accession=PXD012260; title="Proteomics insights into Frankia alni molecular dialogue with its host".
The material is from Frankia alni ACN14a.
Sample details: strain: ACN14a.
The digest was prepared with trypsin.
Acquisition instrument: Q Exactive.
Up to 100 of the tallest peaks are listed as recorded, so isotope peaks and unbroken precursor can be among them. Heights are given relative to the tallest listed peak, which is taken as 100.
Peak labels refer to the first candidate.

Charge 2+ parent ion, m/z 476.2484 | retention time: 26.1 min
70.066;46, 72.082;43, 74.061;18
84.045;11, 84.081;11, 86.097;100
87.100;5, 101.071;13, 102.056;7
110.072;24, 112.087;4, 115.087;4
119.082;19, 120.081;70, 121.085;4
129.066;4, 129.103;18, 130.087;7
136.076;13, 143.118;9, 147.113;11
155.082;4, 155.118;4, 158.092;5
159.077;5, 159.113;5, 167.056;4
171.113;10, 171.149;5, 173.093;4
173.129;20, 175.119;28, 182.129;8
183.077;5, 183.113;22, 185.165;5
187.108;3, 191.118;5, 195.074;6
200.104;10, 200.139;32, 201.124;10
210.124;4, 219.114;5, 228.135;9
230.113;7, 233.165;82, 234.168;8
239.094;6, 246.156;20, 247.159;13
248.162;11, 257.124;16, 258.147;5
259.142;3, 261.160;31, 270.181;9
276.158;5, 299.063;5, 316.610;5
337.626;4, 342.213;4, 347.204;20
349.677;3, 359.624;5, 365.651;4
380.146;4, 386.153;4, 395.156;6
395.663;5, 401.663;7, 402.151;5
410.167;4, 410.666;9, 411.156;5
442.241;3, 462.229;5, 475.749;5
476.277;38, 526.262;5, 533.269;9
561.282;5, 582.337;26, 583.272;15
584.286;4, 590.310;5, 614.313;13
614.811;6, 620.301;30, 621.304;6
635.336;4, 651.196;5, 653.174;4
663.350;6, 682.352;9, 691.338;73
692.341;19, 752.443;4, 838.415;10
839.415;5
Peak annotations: 74.061 is immonium T; 86.097 is immonium L/I; 87.100 is immonium L/I iso1; 112.087 is immonium R-NH3; 120.081 is immonium F; 121.085 is immonium F iso1; 158.092 is y1-NH3; 175.119 is y1; 230.113 is int(ASA); 233.165 is a2; 234.168 is a2 iso1; 259.142 is y2-NH3; 261.160 is b2; 347.204 is y3; 462.229 is y4; 533.269 is y5; 620.301 is y6; 621.304 is y6 iso1; 691.338 is y7; 692.341 is y7 iso1
Rank 1: LFASADATR (firm)
Mods: none
Monoisotopic mass: 950.4821 Da
Error: +0.1 ppm
Explained intensity: 41%
Backbone bonds with an ion: 6 of 8
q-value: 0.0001
Measured neutral mass: 950.482 Da
Order not shown by the fragments: L1-F2, A7-T8